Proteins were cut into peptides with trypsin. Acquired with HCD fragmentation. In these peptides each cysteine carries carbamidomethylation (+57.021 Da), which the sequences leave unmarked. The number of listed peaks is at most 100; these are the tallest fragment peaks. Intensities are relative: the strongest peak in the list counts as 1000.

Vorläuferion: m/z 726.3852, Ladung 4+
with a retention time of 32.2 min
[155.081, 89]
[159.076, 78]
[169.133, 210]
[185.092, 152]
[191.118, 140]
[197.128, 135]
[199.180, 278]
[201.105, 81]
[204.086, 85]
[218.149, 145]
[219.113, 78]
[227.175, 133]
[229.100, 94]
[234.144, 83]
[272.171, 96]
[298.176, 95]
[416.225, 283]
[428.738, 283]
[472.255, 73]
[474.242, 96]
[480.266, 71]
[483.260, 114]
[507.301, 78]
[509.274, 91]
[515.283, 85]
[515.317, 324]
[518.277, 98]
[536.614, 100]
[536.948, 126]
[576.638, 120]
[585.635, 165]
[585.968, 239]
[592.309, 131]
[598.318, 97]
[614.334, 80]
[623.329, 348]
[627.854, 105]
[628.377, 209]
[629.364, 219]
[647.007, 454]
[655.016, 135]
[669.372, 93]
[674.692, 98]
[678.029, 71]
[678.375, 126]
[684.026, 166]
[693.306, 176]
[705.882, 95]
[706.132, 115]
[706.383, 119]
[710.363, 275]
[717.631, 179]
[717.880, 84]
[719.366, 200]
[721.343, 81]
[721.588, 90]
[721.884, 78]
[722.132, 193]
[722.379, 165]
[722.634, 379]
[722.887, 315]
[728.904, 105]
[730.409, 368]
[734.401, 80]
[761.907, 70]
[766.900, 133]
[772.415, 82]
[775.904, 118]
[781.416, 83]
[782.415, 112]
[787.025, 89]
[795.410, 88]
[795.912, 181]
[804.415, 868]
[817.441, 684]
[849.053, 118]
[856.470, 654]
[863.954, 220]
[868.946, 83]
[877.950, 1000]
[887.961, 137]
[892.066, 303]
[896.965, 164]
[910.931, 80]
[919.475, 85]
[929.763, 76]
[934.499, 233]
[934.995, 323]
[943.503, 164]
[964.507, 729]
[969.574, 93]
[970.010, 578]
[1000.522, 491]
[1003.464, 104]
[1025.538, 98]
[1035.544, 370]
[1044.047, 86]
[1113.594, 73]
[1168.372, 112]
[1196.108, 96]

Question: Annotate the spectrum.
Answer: int GT 159.076, int PS 185.092, int AF-CO 191.118, y2+ 218.149, int AF 219.113, int PSL 298.176, y9-NH3++ 474.242, b4+ 507.301, y10-H2O++ 509.274, y5+ 515.317, y10++ 518.277, b15+++ 536.614, b15+++ isotope 536.948, b16+++ 585.635, b16+++ isotope 585.968, b17+++ 623.329, y6+ 629.364, b18+++ 647.007, b13-H2O++ 710.363, b13++ 719.366, precursor-H2O++++ 721.884, precursor-NH3++++ 722.132, precursor-NH3++++ isotope 722.379, precursor-NH3++++ 2nd isotope 722.634, precursor-NH3++++ 3rd isotope 722.887, y7+ 730.409, b14-H2O++ 766.900, b14++ 775.904, b15-H2O++ 795.410, b15++ 804.415, y8+ 817.441, b16-H2O++ 868.946, b16++ 877.950, b26+++ 919.475, b17++ 934.499, b17++ isotope 934.995, y9+ 964.507, b18++ 970.010, y10+ 1035.544

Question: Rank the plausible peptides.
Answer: KQLHYVGHSQGTTIGFIAFSTNPSLAK, probability 99%

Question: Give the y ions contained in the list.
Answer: y2, y5, y6, y7, y8, y9 and y10.

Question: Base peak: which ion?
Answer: m/z: 877.950 | Ion: b16++ | Description: the first 16 residues (KQLHYVGHSQGTTIGF), charge 2+

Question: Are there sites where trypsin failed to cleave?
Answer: The chain stayed uncut after K1, which makes 1.